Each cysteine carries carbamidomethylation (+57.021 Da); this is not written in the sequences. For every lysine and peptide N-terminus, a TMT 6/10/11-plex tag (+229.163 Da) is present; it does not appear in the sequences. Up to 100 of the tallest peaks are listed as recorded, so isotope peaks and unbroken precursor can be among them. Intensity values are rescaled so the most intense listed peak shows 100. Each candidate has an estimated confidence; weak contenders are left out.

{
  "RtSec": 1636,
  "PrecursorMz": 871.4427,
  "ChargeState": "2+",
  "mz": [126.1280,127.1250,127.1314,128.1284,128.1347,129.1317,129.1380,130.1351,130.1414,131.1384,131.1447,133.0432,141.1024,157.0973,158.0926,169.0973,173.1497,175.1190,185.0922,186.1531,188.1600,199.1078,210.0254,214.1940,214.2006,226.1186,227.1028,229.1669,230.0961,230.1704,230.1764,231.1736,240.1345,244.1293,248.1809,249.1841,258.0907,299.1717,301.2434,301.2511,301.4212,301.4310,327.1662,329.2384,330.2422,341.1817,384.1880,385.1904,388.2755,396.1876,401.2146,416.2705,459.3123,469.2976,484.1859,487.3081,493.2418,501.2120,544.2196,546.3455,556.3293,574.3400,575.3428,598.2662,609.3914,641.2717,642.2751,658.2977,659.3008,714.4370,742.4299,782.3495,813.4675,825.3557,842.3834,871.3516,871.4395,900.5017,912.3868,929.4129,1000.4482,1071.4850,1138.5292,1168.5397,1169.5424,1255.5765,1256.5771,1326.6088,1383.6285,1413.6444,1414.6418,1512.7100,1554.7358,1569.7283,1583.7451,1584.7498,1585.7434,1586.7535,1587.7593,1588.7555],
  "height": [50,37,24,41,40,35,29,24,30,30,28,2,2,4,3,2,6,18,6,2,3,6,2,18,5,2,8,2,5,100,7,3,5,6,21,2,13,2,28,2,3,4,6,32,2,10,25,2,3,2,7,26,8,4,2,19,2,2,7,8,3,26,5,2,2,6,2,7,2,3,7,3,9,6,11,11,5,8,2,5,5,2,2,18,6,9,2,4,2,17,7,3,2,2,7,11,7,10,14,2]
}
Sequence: VSASPAASPSPCPER, probability 0.99
Mods: only the fixed ones
Elemental formula: C70[13C]4H121N20[15N]O25S
Mass error: +2.3 ppm
Share of listed intensity explained: 83%
Bond coverage: 11 of 14
Observed mass: 1740.871 Da
Order taken from the database: P9-S10, P11-C12, P13-E14
Explained peaks:
175.1190  y1
401.2146  y3
658.2977  y5
842.3834  y7
929.4129  y8
1000.4482  y9
1071.4850  y10
1168.5397  y11
1255.5765  y12
1326.6088  y13
1413.6444  y14
329.2384  b1
416.2705  b2
487.3081  b3
574.3400  b4
742.4299  b6
813.4675  b7
900.5017  b8
158.0926  y1-NH3
384.1880  y3-NH3
544.2196  y4-NH3
641.2717  y5-NH3
825.3557  y7-NH3
912.3868  y8-NH3
469.2976  b3-H2O
556.3293  b4-H2O
301.2434  a1
388.2755  a2
459.3123  a3
546.3455  a4
714.4370  a6
871.4395  p(2+)
141.1024  internal PA-CO
157.0973  internal SP-CO
169.0973  internal PA
185.0922  internal SP
199.1078  internal PE-CO
227.1028  internal PE
230.0961  internal PC-CO
240.1345  internal PAA
258.0907  internal PC
327.1662  internal ASPA
484.1859  internal PCPE
133.0432  imm(C(cam))
230.1704  tag ion
126.1280  reporter ion
127.1250  reporter ion
127.1314  reporter ion
128.1284  reporter ion
128.1347  reporter ion
129.1317  reporter ion
129.1380  reporter ion
130.1351  reporter ion
130.1414  reporter ion
131.1384  reporter ion
131.1447  reporter ion
231.1736  tag ion iso1
330.2422  b1 iso1
385.1904  y3-NH3 iso1
575.3428  b4 iso1
642.2751  y5-NH3 iso1
659.3008  y5 iso1
1169.5424  y11 iso1
1256.5771  y12 iso1
1414.6418  y14 iso1

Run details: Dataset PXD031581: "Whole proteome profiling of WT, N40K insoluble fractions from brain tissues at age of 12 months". The sample was sourced from Mus musculus. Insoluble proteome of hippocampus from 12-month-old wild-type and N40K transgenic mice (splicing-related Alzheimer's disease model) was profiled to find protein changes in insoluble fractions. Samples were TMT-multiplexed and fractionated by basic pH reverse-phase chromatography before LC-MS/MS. Experimental condition: run type: fraction series; material: hippocampus; time: 12 months of age; extract: RIPA-insoluble fraction (8 M urea, 2% SDS); tmt mix: wild type and N40K transgenic; fraction: 33. Proteins were proteolysed with trypsin. How were the spectra acquired? On Q Exactive HF, using HCD.